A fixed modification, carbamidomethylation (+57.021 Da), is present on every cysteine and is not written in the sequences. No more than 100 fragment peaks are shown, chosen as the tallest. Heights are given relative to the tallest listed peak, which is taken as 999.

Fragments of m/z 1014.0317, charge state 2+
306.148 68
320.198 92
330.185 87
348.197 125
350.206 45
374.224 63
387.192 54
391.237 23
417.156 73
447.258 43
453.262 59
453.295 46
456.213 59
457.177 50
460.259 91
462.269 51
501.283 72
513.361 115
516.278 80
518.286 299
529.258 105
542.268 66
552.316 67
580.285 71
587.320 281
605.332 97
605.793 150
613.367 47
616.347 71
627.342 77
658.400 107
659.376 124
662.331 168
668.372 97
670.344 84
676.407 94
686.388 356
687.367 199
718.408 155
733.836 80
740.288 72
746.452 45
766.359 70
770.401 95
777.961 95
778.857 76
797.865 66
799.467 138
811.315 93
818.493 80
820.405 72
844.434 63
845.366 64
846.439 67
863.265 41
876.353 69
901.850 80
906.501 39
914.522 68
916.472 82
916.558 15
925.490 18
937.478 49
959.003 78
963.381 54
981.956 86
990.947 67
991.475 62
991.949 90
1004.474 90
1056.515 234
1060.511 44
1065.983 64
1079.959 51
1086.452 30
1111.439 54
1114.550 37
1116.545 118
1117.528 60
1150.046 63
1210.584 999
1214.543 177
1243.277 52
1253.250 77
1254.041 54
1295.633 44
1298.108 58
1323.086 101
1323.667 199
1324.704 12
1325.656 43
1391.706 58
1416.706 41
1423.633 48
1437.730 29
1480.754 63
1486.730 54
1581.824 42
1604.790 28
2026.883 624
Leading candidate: SFLVASVLPGPDGNVNSPTR [90%]
Formula: C89H143N25O29; Precursor error: +0.2 ppm; Explained intensity: 33%; Bond coverage: 9 of 19; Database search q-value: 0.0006; From protein: Pogo transposable element with ZNF domain (Pogz, Q8BZH4); Protein positions: 1318-1337; Species: Mus musculus; Precursor neutral mass: 2026.049 Da
Ions assigned:
320.198 a3
330.185 b3-H2O
348.197 b3
447.258 b4
460.259 y4
587.320 b6-H2O
605.332 b6
605.793 y12^2
662.331 y13^2
686.388 b7-H2O
799.467 b8-H2O
844.434 y8
914.522 b9
1056.515 y10
1210.584 y12
1323.667 y13

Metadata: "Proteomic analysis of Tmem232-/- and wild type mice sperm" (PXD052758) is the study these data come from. Sample source (organism): Mus musculus. Recorded for this sample: material: sperm from caudal epididymis; time: 8 weeks old; multiplexed genotypes: Tmem232 knockout and wild type. Enzymatic digestion was performed using trypsin. The spectra were recorded on timsTOF Pro. Peaks come from MaxQuant's processed lists, in which most multiply charged fragments are given as 1+.